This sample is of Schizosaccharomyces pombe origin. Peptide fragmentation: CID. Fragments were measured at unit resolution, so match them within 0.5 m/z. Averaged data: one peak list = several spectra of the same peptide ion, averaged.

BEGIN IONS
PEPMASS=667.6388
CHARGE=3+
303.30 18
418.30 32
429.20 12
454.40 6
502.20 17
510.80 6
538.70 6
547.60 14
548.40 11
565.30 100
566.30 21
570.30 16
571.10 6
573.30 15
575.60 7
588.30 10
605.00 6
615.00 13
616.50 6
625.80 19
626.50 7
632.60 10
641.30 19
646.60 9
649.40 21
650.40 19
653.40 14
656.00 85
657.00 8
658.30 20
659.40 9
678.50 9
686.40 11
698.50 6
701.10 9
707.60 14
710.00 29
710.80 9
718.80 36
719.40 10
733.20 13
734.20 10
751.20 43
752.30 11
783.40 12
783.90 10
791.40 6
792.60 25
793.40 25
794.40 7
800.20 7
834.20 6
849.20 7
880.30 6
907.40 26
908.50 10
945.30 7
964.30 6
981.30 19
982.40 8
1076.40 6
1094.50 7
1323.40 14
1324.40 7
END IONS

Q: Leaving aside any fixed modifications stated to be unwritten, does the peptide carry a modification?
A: Yes - carbamidomethylation on C3.

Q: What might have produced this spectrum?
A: EIC[Carbamidomethyl]NAYTELNDIFDQR
How sure: 0.99

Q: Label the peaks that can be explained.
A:
- y2 +QR, 303.30
- y3 +D, 418.30
- y4 +F, 565.30
- y5 +I, 678.50
- y6 +D, 793.40
- y7 +N, 907.40
- y7^2, 454.40
- y8^2 +L, 510.80
- y9^2 +E, 575.60
- y10^2 +T, 625.80
- y11^2 +Y, 707.60
- y13^2 +NA, 800.20
- b5, 588.30
- b6 +Y, 751.20
- b8 +TE, 981.30
- b9 +L, 1094.50
- b9^2, 547.60
- b10^2 +N, 605.00
- b11 +D, 1323.40
- b12^2 +I, 718.80
- b13^2 +F, 792.60
- y11-H2O^2, 698.50
- b5-H2O, 570.30
- b6-H2O, 733.20
- b7-H2O, 834.20
- b8-NH3, 964.30
- b9-H2O, 1076.40
- b9-H2O^2, 538.70
- b11-H2O^2, 653.40
- b12-H2O^2, 710.00
- b13-H2O^2, 783.40
- y4 iso1, 566.30
- b6 iso1, 752.30
- y6 iso1, 794.40
- y7 iso1, 908.50
- b8 iso1, 982.40
- b11 iso1, 1324.40

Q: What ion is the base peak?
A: The ion y4 gives the peak at m/z 565.30; it corresponds to the last 4 residues (FDQR), charge 1+.

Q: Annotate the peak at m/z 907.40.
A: Ion: y7. m/z: 907.40. Corresponds to the last 7 residues (NDIFDQR), charge 1+.

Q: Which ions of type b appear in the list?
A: b5, b6, b8, b9, b10, b11, b12 and b13.